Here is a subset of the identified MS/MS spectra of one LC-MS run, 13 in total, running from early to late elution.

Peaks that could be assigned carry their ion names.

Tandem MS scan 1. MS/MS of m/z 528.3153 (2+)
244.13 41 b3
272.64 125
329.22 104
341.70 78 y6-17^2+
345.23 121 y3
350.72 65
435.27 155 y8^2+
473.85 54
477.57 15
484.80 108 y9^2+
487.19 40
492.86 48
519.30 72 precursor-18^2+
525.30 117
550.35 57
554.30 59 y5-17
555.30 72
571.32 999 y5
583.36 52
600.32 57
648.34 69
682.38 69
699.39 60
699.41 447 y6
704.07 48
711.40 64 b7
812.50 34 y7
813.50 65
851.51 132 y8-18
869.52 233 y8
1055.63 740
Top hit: SVGIKPEAVR (confident, 99%)
Modifications: none
Calculated monoisotopic mass: 1054.6135 Da
Matched intensity: 58%
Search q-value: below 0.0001
From protein: 3-hydroxy-3-methylglutaryl CoA synthase (CCNA_01498, A0A0H3C882)

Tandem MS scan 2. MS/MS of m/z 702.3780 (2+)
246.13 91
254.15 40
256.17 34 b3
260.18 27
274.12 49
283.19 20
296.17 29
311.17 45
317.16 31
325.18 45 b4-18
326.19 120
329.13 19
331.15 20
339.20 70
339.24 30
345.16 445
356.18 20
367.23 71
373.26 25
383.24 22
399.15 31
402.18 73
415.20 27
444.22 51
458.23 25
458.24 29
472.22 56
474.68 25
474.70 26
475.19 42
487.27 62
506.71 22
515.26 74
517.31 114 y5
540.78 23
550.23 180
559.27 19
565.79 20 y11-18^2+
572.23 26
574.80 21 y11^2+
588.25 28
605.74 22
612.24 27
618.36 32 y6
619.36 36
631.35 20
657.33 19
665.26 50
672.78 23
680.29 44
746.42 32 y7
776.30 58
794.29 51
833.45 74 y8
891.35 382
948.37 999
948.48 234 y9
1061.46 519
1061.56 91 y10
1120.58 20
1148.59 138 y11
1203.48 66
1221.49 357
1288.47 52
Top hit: GVVSIDSQTGALTR (probable, 90%)
Modifications: none
Calculated monoisotopic mass: 1402.7416 Da
Matched intensity: 15%
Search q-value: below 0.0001
From protein: Glucosylceramidase (CCNA_01833, A0A0H3C8X1)
Looks chimeric with: AIC(cam)IGPEDDMER, charge 2, m/z 703.31; its peaks: b3 345.16, b4 458.24, b5 515.26, y4 550.23, y5 665.26, y7 891.35, y8 948.37, y9 1061.46, y10 1221.49

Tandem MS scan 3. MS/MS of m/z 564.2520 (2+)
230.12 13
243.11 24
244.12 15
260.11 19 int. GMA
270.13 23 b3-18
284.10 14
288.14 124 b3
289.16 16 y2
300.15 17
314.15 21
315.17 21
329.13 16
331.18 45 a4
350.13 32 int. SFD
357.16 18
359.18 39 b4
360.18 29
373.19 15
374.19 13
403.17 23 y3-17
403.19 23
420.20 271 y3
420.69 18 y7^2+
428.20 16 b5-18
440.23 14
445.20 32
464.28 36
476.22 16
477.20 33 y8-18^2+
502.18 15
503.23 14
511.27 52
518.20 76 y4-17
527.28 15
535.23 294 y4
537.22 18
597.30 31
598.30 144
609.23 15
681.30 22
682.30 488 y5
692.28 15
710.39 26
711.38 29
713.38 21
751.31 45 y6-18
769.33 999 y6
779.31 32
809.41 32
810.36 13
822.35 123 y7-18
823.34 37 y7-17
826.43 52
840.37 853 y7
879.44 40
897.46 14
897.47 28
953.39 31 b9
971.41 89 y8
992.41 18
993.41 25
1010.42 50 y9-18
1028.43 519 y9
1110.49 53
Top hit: VGMASFDMNR (confident, 99%)
Modifications: none
Calculated monoisotopic mass: 1126.4899 Da
Matched intensity: 80%
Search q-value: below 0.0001
From protein: TonB-dependent receptor (CCNA_03249, A0A0H3CBW4)

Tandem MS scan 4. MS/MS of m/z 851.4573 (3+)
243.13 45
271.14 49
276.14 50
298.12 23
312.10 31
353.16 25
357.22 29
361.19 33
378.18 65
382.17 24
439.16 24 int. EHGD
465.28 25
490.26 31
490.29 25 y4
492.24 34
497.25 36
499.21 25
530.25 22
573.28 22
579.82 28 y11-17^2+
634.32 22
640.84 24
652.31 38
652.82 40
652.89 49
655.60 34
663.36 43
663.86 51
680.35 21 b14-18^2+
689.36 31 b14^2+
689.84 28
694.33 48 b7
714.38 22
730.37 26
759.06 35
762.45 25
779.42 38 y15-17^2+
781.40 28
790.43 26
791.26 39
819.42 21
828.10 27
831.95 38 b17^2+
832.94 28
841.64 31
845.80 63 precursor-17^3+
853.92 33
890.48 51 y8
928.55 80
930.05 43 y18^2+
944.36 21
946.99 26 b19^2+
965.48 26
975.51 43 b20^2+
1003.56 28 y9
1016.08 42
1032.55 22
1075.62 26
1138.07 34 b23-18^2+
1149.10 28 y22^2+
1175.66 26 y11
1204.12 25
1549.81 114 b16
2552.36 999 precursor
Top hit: ALAEHGDKVGAAEKTAIETGITELK (probable, 90%)
Modifications: none
Calculated monoisotopic mass: 2551.3493 Da
Matched intensity: 54%
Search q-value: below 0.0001
From protein: Chaperone protein DnaK (dnaK, P20442)

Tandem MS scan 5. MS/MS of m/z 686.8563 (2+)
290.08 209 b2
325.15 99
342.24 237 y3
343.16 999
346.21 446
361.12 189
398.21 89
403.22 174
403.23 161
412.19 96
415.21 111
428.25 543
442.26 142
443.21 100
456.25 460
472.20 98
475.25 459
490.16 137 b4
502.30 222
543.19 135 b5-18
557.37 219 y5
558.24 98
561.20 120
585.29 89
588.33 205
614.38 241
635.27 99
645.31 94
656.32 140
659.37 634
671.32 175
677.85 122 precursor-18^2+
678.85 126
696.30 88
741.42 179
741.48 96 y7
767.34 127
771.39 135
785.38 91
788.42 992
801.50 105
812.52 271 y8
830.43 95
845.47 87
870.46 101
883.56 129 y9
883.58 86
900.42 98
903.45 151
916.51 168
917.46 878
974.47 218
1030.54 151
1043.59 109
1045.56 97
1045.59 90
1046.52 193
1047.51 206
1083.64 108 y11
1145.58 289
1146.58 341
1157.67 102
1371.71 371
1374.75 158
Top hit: C(cam)EAEAAALSKPLL (probable, 90%)
Modifications: carbamidomethylation on C1
Calculated monoisotopic mass: 1371.7068 Da
Matched intensity: 12%
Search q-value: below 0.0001
From protein: Acid phosphatase (CCNA_00363, A0A0H3C548)

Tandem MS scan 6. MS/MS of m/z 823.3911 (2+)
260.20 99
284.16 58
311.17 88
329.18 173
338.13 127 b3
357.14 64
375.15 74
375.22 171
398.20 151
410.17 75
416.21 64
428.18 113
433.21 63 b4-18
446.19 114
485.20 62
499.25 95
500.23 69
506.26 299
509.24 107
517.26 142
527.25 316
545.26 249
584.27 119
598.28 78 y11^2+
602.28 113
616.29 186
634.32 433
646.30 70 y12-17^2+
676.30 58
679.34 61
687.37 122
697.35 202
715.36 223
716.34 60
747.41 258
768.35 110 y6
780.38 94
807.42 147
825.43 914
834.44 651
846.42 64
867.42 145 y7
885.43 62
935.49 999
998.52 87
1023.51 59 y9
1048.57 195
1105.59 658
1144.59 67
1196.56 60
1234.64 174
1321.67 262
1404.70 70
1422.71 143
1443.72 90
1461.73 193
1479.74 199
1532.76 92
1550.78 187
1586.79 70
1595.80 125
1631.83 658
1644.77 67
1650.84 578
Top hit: SYSLGDGVVSYDDLR (probable, 90%)
Modifications: none
Calculated monoisotopic mass: 1644.7631 Da
Matched intensity: 5%
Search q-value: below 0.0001
From protein: Lipoprotein (CCNA_02021, A0A0H3CAX4)

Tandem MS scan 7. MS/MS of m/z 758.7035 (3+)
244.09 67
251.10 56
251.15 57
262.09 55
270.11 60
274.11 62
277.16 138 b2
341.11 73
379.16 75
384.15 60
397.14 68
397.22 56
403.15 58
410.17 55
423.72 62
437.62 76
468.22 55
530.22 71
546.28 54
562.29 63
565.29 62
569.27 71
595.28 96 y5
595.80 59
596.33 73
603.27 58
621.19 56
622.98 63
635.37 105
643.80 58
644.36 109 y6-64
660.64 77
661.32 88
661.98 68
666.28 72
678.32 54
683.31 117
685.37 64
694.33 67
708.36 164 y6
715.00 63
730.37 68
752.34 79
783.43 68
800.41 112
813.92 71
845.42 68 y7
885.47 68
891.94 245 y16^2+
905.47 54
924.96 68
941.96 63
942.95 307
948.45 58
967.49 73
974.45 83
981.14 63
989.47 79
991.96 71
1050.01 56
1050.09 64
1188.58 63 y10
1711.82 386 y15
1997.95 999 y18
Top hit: LYNTASSSYVTLEHLSDM(ox)VK (probable, 90%)
Modifications: oxidation on M18
Calculated monoisotopic mass: 2273.0886 Da
Matched intensity: 36%
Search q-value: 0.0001
From protein: Methyl-accepting chemotaxis protein (CCNA_00543, A0A0H3C4X3)

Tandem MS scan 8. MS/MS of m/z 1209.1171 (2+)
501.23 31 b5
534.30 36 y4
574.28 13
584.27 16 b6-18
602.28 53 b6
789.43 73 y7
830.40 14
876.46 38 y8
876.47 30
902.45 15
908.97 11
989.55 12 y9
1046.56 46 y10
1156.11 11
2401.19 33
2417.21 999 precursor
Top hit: SEGQVTPEESLTLGLSPGTPVYR (probable, 90%)
Modifications: none
Calculated monoisotopic mass: 2416.2122 Da
Matched intensity: 91%
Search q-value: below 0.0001
From protein: GntR-family transcriptional regulator (CCNA_00454, A0A0H3C5X5)

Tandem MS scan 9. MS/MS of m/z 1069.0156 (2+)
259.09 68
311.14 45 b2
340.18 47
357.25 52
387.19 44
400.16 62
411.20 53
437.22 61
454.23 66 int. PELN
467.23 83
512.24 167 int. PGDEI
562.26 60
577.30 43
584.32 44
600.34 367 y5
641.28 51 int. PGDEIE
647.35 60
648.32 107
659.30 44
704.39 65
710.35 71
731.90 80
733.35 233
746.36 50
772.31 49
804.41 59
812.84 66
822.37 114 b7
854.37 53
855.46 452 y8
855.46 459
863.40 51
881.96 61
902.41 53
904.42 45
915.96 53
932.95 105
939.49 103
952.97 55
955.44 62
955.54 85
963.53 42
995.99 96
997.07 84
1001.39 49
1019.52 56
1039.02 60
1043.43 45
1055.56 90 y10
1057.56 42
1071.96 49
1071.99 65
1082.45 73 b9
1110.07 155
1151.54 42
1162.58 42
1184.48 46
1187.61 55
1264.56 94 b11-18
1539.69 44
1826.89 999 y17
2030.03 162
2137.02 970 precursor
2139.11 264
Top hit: FYPGDEIEMTVPSAPELNK (probable, 90%)
Modifications: none
Calculated monoisotopic mass: 2136.0085 Da
Matched intensity: 46%
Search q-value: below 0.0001
From protein: Polysaccharide secretin protein hfsD (hfsD, A0A0H3C9A5)

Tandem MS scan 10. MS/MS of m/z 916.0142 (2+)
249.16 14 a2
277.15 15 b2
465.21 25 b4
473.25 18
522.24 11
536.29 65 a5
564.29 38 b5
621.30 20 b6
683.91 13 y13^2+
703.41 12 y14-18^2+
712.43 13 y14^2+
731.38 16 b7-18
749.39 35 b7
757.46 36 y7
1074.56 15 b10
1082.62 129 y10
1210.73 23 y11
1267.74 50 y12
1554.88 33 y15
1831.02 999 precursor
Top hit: YLMGVGKPIDLVEAVAR (probable, 90%)
Modifications: none
Calculated monoisotopic mass: 1830.0073 Da
Matched intensity: 98%
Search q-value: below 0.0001
From protein: Queuine tRNA-ribosyltransferase (tgt, Q9A7Y1)

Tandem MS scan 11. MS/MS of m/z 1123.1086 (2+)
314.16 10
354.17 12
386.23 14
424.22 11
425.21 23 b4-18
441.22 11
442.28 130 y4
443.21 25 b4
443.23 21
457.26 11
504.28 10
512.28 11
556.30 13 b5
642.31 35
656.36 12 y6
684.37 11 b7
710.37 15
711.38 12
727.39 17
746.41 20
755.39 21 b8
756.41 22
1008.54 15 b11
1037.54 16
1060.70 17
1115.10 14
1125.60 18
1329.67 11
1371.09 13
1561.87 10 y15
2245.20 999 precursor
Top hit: ALEEIAGAPGVVMHTIVDPGLR (probable, 90%)
Modifications: none
Calculated monoisotopic mass: 2244.1936 Da
Matched intensity: 80%
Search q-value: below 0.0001
From protein: Putative pyruvate, phosphate dikinase regulatory protein (CC_0001, Q9AC59)

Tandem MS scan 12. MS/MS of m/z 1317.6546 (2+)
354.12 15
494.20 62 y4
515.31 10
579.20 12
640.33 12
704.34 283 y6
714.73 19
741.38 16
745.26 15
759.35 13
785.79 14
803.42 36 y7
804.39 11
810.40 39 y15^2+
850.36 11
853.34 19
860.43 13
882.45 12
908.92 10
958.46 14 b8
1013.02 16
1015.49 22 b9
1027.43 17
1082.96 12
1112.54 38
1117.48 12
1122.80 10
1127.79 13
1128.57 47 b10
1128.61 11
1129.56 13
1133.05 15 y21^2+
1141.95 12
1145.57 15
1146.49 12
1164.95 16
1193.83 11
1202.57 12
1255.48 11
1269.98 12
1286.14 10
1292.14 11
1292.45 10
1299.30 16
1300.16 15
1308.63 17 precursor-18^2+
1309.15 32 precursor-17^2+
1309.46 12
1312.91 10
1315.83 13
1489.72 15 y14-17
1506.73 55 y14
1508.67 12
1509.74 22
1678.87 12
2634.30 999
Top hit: QIQSLEQMGIPAGSYDLVPLDGM(ox)R (probable, 90%)
Modifications: oxidation on M23
Calculated monoisotopic mass: 2633.2829 Da
Matched intensity: 29%
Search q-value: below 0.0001
From protein: Acetyltransferase component of pyruvate dehydrogenase complex (CCNA_01803, A0A0H3C893)

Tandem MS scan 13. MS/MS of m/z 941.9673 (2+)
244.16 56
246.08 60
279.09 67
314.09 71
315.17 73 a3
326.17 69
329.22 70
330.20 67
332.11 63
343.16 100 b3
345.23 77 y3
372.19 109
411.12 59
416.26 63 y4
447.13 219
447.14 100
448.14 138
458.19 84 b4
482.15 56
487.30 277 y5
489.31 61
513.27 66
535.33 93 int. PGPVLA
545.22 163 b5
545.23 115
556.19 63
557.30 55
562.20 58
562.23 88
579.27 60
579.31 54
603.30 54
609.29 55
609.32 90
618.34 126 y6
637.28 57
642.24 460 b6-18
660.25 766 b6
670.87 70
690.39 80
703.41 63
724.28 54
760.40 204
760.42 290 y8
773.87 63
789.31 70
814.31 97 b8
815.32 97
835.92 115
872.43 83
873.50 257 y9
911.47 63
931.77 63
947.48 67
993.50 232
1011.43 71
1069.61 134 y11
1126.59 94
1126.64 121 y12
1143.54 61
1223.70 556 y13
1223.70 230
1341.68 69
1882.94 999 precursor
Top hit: NVEDSDPGPVLAAMAAGLR (confident, 99%)
Modifications: none
Calculated monoisotopic mass: 1881.9255 Da
Matched intensity: 55%
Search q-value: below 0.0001
From protein: Aspartate racemase (CCNA_02113, A0A0H3C877)

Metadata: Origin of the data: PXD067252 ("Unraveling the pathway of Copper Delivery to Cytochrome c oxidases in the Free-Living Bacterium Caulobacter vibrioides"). Organism(s): Caulobacter vibrioides NA1000. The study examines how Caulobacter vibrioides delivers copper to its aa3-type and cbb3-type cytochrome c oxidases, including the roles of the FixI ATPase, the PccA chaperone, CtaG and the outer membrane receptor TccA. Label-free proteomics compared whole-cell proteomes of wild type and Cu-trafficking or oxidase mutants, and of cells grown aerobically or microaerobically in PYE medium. Recorded for this sample: strain: NA1000; material: whole cells. Protease: trypsin. Analysis was carried out on timsTOF Pro.